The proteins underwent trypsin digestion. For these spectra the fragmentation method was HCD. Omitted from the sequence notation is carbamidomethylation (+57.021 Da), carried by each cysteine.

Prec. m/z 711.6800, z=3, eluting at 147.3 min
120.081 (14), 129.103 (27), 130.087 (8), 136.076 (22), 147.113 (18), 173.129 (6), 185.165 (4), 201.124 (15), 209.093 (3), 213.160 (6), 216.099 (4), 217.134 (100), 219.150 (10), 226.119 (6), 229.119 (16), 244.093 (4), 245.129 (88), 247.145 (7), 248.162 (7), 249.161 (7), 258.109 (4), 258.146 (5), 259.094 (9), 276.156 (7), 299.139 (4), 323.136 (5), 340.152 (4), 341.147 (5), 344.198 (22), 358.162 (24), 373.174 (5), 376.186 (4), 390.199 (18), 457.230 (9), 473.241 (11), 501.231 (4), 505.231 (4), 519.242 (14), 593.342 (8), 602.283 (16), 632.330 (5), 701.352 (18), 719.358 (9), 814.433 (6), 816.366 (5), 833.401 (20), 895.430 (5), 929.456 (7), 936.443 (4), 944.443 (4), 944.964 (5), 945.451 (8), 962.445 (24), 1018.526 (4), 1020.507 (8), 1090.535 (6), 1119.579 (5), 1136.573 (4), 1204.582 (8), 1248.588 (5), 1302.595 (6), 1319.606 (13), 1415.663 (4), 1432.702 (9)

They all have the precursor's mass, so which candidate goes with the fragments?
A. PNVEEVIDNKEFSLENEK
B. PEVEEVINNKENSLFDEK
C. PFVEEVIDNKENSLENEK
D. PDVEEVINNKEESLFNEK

Answer: C

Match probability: 90%
Annotated peaks:
ion	m/z
immonium F	120.081
y1-H2O	129.103
y1-NH3	130.087
y1	147.113
SL-CO internal	173.129
VI-CO internal	185.165
SL internal	201.124
VI internal	213.160
EN-CO internal	216.099
a2	217.134
FV-CO internal	219.150
VE internal	229.119
EN internal	244.093
b2	245.129
FV internal	247.145
y2-H2O	258.146
EE internal	259.094
y2	276.156
VEE-H2O internal	340.152
b3	344.198
VEE internal	358.162
y3-NH3	373.174
FVE internal	376.186
y3	390.199
VEEV internal	457.230
b4	473.241
y4-H2O	501.231
FVEE internal	505.231
y4	519.242
b5	602.283
y5	632.330
b6	701.352
y6	719.358
b7	814.433
y7	833.401
y15^2+	895.430
b8	929.456
y16-NH3^2+	936.443
y16^2+	944.964
y8	962.445
y9	1090.535
y10	1204.582
y11-NH3	1302.595
y11	1319.606
y12-NH3	1415.663
y12	1432.702